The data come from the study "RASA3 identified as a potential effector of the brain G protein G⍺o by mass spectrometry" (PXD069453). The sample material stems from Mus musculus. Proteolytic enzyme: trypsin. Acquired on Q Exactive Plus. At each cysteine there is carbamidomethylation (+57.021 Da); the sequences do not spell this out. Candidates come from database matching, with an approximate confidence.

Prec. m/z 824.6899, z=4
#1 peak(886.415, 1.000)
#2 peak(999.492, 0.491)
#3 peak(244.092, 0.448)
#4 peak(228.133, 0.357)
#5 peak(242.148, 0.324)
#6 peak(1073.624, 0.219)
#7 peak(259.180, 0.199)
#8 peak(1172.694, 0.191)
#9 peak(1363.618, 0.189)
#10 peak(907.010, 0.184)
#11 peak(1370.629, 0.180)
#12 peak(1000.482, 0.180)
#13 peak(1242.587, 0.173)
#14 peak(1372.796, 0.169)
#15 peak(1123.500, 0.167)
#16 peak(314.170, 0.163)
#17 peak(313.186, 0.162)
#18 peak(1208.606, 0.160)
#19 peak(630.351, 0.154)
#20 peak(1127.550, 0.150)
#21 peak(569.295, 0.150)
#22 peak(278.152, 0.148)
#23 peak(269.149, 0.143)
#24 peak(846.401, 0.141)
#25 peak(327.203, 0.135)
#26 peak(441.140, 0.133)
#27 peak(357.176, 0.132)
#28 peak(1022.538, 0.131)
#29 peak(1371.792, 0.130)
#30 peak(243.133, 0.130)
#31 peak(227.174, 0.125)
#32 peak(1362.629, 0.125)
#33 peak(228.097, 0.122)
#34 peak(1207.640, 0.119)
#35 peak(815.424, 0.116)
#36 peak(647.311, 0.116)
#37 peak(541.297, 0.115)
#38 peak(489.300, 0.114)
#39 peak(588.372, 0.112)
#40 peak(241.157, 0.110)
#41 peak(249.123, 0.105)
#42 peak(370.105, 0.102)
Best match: (+26)-KLDGETTDLQDQIAELQAQVDELKVQLTK
Certainty: 25%
Close rivals: -
Peak identities: 313.19 is int QIA, 314.17 is int IAE, 357.18 is int DLQ, 489.30 is y4, 541.30 is a5, 569.30 is b5, 588.37 is y5, 886.42 is b8, 907.01 is y16^2+, 999.49 is b9, 1073.62 is y9, 1127.55 is b10, 1172.69 is y10, 1242.59 is b11, 1370.63 is b12, 1371.79 is y12, 1372.80 is y12 M+1